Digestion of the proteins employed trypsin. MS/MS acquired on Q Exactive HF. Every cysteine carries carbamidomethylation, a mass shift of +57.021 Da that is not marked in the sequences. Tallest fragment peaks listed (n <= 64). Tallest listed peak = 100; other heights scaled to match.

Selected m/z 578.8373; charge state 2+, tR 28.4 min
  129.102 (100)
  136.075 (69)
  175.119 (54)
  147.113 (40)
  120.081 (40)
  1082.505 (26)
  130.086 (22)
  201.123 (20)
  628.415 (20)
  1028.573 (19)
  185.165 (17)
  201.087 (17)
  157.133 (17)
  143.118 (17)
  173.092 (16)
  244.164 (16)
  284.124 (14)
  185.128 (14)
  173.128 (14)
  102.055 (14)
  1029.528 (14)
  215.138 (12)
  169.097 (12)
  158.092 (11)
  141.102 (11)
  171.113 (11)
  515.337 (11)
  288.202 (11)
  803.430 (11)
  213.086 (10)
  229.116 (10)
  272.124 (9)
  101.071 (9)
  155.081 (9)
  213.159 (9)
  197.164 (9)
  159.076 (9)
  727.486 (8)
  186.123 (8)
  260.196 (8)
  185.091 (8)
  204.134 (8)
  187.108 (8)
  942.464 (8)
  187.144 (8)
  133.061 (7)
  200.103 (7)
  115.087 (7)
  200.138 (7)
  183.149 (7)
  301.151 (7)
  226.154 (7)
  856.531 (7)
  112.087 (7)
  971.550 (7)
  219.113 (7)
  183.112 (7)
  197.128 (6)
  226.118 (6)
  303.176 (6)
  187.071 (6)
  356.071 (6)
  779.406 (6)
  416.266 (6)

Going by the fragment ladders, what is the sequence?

The precursor m/z of 578.8373 at charge 2+ translates to a neutral mass of 1155.660 Da.

Stepping through the y ions from the C-terminus, beginning from water plus a proton (19.018):
y1 175.119: +156.101 = R
y 303.176: +128.057 = a gap consistent with Q, or A + G
y 416.266: +113.090 = L/I
y 515.337: +99.071 = V
y 628.415: +113.078 = L/I
y 727.486: +99.071 = V
y 856.531: +129.045 = E
y 971.550: +115.019 = D
y 1028.573: +57.023 = G
Delta (MH+ - last y): 128.09 = K

The b ladder begins at 1.007 (a proton) and is read from the N-terminus:
b2 186.123: +185.116 = a gap consistent with G + K
b3 301.151: +115.028 = D

Partial sequence: KGDEVLVL{128.057}R. Read L as L or I.

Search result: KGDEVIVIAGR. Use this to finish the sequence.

Gap 128.057 -> AG (128.059)
Total: 1155.661 Da calculated, 1155.660 Da from the precursor.

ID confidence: 99%
Fragment matches:
- 175.119: y1
- 628.415: y6
- 1028.573: y10
- 284.124: b3-17
- 102.055: Imm-E
- 169.097: b2-17
- 158.092: y1-17
- 515.337: y5
- 727.486: y7
- 186.123: b2
- 301.151: b3
- 856.531: y8
- 112.087: Imm-R-17
- 971.550: y9
- 303.176: y3
- 416.266: y4